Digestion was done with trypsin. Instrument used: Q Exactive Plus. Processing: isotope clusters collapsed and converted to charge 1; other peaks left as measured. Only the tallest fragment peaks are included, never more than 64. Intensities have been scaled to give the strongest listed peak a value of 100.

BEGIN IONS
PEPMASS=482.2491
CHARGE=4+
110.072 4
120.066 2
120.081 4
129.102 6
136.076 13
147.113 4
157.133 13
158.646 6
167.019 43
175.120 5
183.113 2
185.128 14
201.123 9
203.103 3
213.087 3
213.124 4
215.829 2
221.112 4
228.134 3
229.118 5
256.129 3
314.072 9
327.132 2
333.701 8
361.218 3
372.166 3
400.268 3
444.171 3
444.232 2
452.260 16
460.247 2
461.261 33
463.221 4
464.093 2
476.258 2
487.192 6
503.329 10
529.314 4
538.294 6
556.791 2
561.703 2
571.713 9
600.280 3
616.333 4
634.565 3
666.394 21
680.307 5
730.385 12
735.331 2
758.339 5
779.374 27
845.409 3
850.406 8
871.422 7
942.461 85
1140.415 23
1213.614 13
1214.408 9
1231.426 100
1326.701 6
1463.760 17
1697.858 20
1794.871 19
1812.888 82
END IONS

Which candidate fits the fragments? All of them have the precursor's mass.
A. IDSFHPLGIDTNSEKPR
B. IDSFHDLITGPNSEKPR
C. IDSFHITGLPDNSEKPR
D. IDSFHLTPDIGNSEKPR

C - IDSFHITGLPDNSEKPR.

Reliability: very strong
Ions assigned: H immonium = 110.072, F immonium = 120.081, y1 = 175.120, a2 = 201.123, internal PD = 213.087, b2 = 229.118, internal PDN = 327.132, internal SFH = 372.166, y3 = 400.268, b4 = 463.221, internal DSFH = 487.192, y4 = 529.314, y10(2+) = 556.791, b5 = 600.280, y5 = 616.333, y6 = 730.385, y7 = 845.409, b8 = 871.422, y8 = 942.461, y11 = 1213.614, y12 = 1326.701, y13 = 1463.760, y15 = 1697.858, y16-H2O = 1794.871, y16 = 1812.888